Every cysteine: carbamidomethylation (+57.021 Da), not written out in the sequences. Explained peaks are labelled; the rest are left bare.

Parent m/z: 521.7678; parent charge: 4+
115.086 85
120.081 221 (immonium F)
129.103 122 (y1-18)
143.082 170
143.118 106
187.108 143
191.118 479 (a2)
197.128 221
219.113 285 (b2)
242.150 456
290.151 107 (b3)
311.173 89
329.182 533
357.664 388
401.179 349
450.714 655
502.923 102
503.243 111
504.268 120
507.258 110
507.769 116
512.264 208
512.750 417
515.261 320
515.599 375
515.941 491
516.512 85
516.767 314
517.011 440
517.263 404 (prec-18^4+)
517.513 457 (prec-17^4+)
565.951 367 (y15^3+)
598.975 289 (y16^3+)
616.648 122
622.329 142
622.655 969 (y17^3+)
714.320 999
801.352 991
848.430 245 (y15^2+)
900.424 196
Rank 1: AFAVSSNLSGHLRTHTEEK
Est. probability: 60%
Measured neutral mass: 2083.042 Da

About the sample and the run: Sample details: run type: standard. Fragmentation type: HCD. The peptides are synthetic standards.